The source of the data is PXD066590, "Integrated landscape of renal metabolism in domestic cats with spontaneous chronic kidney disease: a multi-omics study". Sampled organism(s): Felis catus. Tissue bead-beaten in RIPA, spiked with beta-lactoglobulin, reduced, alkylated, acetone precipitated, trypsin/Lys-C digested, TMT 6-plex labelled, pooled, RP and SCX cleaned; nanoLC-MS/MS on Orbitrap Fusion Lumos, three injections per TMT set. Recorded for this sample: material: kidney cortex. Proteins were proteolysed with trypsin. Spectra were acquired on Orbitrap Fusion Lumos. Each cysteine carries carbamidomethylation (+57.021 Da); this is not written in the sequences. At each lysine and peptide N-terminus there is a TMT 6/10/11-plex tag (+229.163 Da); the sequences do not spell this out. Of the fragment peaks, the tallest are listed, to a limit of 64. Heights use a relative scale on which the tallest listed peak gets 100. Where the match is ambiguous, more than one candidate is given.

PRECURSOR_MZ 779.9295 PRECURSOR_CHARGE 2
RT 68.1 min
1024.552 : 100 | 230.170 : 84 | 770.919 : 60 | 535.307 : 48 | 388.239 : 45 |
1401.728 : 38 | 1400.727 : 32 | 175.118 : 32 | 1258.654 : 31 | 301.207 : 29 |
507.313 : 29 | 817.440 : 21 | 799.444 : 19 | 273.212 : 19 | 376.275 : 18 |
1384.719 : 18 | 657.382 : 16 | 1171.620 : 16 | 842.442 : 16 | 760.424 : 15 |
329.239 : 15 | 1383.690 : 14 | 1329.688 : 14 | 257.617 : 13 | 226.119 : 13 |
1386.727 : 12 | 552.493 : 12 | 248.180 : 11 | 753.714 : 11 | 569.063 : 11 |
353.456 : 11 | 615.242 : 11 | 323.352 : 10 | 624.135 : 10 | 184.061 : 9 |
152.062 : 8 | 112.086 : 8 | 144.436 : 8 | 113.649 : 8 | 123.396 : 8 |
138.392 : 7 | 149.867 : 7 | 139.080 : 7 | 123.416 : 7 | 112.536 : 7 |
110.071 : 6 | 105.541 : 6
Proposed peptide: ASFPQGPISGVNR, 0.99
Mods: only the fixed ones | Formula: C66[13C]4H112N19[15N]O20 | Theoretical neutral mass: 1557.8466 Da | Explained intensity: 60% | Bonds covered: 7 of 12 | Protein match: Acyl-protein thioesterase 1 (PCBP3, A0ABI7Y4P1) | Taxon: Felis catus | Order not shown by the fragments: P4-Q5, P7-G10, V11-N12
Assigned peaks: R-NH3 immonium at 112.086 | y1 at 175.118 | int. PQ at 226.119 | whole tag at 230.170 | a1 at 273.212 | b1 at 301.207 | b2 at 388.239 | a3 at 507.313 | b3 at 535.307 | b5 at 760.424 | precursor-H2O++ at 770.919 | y8 at 799.444 | b6 at 817.440 | y10 at 1024.552 | b10 at 1171.620 | y12 at 1258.654